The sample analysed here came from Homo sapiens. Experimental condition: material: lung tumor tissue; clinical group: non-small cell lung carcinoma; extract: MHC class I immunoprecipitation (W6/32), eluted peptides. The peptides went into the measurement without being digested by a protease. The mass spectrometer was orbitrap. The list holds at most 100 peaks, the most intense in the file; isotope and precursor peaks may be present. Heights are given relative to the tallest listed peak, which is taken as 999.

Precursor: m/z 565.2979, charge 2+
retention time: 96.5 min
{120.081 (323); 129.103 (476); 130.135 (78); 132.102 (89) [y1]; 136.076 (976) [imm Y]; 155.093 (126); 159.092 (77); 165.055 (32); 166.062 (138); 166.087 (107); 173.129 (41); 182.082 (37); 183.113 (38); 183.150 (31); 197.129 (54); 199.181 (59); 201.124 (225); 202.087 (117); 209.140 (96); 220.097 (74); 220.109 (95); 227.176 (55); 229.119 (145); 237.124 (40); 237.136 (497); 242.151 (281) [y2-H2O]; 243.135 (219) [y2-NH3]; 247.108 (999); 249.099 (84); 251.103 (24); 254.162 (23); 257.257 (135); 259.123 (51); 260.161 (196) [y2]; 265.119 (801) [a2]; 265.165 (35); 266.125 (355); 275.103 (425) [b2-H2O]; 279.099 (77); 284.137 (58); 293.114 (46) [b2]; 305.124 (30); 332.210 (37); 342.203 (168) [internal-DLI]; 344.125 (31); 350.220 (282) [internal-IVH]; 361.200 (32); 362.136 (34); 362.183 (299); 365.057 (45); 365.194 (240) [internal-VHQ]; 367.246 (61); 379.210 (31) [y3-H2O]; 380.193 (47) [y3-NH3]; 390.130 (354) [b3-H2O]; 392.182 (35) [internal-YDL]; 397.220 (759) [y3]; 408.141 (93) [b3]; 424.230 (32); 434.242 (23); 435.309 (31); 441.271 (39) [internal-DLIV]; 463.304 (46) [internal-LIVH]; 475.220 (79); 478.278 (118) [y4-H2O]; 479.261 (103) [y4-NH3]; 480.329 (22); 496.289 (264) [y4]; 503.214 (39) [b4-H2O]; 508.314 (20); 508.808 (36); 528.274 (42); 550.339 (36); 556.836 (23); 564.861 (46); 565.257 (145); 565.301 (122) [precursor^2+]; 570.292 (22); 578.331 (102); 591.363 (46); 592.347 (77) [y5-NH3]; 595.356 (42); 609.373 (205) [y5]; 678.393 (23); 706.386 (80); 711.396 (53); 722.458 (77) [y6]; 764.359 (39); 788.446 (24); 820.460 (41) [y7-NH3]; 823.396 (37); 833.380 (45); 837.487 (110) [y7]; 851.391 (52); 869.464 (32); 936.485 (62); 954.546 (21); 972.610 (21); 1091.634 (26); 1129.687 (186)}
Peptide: EYDLIVHQL - confident, 99%
Precursor mass error: -0.2 ppm
Intensity explained: 48%
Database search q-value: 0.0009
Species: Homo sapiens
Precursor neutral mass: 1128.581 Da
Order not shown by the fragments: E1-Y2